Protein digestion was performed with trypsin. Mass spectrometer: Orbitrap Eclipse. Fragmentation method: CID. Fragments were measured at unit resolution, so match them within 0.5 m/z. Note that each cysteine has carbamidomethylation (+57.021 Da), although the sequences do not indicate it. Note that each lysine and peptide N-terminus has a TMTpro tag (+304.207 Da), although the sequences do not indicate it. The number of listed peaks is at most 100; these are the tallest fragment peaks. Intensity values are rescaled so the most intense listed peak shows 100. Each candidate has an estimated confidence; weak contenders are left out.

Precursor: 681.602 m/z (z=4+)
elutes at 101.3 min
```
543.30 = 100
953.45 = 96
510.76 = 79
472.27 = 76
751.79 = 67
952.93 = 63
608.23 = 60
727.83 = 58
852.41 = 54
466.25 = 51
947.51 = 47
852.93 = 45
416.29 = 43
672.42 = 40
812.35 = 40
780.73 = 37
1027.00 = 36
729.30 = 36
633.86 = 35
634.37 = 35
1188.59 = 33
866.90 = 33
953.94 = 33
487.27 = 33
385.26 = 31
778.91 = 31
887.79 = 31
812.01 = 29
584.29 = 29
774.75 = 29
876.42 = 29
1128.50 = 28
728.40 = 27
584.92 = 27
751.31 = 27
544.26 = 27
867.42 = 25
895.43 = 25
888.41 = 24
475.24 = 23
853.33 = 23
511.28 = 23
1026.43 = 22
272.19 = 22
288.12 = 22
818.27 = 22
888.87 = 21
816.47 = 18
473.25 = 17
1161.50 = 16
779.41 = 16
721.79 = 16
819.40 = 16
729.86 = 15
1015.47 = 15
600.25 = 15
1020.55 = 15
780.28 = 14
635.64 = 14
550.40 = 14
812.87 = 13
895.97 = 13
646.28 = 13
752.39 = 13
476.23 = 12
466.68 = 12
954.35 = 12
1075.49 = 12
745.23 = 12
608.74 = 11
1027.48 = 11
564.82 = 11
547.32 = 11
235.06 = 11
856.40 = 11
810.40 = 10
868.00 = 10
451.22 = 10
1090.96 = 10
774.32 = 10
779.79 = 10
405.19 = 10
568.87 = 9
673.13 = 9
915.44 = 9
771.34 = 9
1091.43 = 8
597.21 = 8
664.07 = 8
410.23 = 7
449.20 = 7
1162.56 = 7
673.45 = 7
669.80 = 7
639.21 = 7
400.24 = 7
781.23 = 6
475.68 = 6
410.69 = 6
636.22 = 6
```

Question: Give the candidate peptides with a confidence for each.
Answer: LDSESLAFVTDHIGDFEASLPR, probability 0.99

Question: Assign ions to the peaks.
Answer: [(272.19, "y(2)"), (385.26, "y(3)"), (410.23, "y(7)^2"), (472.27, "y(4)"), (473.25, "y(4) iso1"), (543.30, "y(5)"), (544.26, "y(5) iso1"), (568.87, "y(15)^3"), (669.80, "y(12)-H2O^2"), (672.42, "y(6)"), (729.30, "y(13)^2"), (778.91, "y(14)^2"), (810.40, "b(12)^2"), (852.41, "y(15)^2"), (866.90, "b(13)^2"), (887.79, "y(16)^2"), (895.43, "b(14)^2"), (953.45, "b(15)^2"), (1020.55, "b(7)"), (1027.00, "b(16)^2"), (1090.96, "b(17)^2")]

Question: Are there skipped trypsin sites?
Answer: No.